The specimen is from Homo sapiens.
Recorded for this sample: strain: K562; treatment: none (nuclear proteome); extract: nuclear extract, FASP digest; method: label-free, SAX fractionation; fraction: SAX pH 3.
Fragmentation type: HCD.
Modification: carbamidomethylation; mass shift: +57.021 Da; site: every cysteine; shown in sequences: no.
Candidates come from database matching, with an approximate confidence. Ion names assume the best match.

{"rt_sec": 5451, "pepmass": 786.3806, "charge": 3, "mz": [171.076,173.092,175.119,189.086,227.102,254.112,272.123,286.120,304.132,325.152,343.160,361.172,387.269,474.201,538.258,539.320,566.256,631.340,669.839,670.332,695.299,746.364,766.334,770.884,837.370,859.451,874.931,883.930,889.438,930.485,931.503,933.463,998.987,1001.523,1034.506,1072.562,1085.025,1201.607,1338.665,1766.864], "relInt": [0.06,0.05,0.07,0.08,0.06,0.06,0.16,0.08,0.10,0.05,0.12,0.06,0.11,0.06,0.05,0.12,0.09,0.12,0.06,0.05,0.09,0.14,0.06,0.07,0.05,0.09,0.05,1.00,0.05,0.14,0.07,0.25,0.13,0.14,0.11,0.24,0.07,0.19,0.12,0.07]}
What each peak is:
171.08 b2-18
173.09 int(TA)
175.12 y1
189.09 b2
227.10 int(PE)
272.12 b3-18
286.12 int(TAM-18)
304.13 int(TAM)
343.16 b4-18
361.17 b4
387.27 y3
474.20 b5-18
566.26 int(PETTH)
631.34 y5
669.84 y12(2+)
695.30 int(PETTHE)
746.36 y6
770.88 y14(2+)
859.45 y7
874.93 y16-18(2+)
883.93 y16(2+)
930.49 y8
933.46 y17(2+)
998.99 y18(2+)
1001.52 y9
1034.51 y19(2+)
1072.56 y10
1085.03 y20(2+)
1201.61 y11
1338.67 y12
1766.86 y16
ID: TSTAMVPETTHEAAAIDEDVLR
ID confidence: 0.99
Mods: none
Formula: C98H161N27O38S
Bonds covered: 16 of 21
Source protein: RING-type E3 ubiquitin-protein ligase PPIL2 (PPIL2, Q13356)
Location: 251-272
Organism: Homo sapiens
Residues whose order the peaks leave open: T1-S2, P7-E8, E18-D19, V20-L21